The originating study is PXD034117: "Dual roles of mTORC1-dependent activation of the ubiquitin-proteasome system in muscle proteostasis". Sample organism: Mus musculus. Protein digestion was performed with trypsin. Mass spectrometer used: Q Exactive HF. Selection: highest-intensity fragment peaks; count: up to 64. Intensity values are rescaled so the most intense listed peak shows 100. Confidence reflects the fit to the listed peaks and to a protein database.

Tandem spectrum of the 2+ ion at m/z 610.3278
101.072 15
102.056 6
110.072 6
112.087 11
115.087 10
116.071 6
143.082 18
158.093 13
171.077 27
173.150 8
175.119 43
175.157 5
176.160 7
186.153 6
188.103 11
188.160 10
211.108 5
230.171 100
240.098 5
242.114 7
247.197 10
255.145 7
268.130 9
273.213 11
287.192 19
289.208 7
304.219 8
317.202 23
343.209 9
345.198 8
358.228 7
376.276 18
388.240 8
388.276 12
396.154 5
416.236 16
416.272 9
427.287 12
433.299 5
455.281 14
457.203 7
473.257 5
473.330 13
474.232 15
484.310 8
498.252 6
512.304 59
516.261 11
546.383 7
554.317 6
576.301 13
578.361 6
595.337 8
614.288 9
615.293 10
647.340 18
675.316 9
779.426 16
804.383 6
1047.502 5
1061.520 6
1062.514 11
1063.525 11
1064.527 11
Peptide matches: {"(tmt)-SVC(cam)ALGNNR": "99%"}
Modifications: a TMT 6/10/11-plex tag on the N-terminus and carbamidomethylation on C3; Calculated mass: 1218.6342 Da; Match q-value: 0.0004; Protein: Ryanodine receptor 1 (Ryr1, E9PZQ0); Species: Mus musculus; Measured neutral mass: 1218.641 Da; Order not fixed by the main ion series: L5-N8
Fragment annotation:
175.119: y1 +R
804.383: y7
317.202: b1 +(tmt)-S
416.272: b2 +V
576.301: b3 +C(cam)
647.340: b4 +A
158.093: y1-NH3
289.208: a1
388.276: a2
112.087: imm(R-NH3)
230.171: tag ion